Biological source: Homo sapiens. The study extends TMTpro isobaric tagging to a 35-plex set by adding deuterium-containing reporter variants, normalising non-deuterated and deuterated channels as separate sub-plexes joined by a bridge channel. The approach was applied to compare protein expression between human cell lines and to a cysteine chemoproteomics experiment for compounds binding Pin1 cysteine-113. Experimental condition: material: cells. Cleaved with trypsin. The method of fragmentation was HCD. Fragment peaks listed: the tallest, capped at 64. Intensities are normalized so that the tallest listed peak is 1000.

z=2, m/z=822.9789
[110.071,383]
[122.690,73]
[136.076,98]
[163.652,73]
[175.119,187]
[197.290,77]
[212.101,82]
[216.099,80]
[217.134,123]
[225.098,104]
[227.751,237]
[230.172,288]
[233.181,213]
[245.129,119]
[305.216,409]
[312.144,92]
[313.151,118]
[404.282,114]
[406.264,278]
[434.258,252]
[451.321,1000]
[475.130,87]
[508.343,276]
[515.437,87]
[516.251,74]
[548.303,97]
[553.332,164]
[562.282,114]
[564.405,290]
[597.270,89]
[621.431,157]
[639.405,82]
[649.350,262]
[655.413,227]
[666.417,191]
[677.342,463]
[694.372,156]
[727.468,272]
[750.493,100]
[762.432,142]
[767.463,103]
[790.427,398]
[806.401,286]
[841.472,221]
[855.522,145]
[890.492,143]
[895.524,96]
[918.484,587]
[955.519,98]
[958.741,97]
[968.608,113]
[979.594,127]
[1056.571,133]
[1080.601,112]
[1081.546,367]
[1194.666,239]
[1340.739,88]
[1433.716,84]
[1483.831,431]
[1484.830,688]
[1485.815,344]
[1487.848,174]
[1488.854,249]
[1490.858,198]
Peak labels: y1 +K[TMTpro] = 451.321 | y2 +L = 564.405 | y3 +Y = 727.468 | y4 +Q = 855.522 | y5 +L = 968.608 | b1 +[TMTpro]-E = 434.258 | b2 +N = 548.303 | b3 +E = 677.342 | b4 +L = 790.427 | b5 +Q = 918.484 | b6 +Y = 1081.546 | y7-NH3 = 1194.666 | a1 = 406.264 | a3 = 649.350 | a4 = 762.432 | a5 = 890.492 | imm. Y = 136.076 | tag ion = 305.216
Peptide matches:
1. [TMTpro]-ENELQYLK[TMTpro] (99%)
Calculated monoisotopic mass: 1643.9380 Da | Precursor error: +3.2 ppm | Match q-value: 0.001 | Taxon: Homo sapiens | Order not fixed by the main ion series: none